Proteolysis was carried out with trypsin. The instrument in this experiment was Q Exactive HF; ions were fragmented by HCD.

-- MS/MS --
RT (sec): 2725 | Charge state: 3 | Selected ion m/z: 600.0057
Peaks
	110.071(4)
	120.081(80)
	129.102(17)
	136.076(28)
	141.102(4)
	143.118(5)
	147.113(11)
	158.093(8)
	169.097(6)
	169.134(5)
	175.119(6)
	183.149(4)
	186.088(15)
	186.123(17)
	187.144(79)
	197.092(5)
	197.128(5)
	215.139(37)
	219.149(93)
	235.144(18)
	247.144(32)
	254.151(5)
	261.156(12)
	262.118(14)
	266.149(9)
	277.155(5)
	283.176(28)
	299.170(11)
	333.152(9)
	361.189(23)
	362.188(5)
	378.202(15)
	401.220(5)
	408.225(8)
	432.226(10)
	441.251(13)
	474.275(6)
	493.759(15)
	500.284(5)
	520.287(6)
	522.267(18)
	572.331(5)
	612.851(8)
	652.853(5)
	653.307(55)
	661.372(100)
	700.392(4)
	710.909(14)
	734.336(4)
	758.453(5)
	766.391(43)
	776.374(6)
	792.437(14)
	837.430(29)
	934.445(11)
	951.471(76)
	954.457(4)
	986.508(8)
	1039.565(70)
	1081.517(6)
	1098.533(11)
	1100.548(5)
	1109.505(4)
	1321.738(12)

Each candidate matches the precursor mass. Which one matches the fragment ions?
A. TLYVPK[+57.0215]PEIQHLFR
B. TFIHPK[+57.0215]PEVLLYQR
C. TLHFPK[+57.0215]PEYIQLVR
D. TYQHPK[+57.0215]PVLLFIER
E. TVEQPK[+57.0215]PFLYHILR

Candidate A. Matched b and y ions per candidate: 12 for A, 1 for B, 3 for C, 1 for D and 2 for E.

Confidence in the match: 90%
Peaks accounted for: 175.119 = y1, 572.331 = y4, 700.392 = y5, 1039.565 = y8, 520.287 = y8²⁺, 612.851 = y9²⁺, 1321.738 = y10, 661.372 = y10²⁺, 710.909 = y11²⁺, 474.275 = y11³⁺, 792.437 = y12²⁺, 215.139 = b2, 378.202 = b3, 158.093 = y1-NH3, 652.853 = y10-NH3²⁺, 197.128 = b2-H2O, 187.144 = a2, 277.155 = internal LY, 283.176 = internal PK[+57.0215], 110.071 = imm(H), 120.081 = imm(F), 136.076 = imm(Y)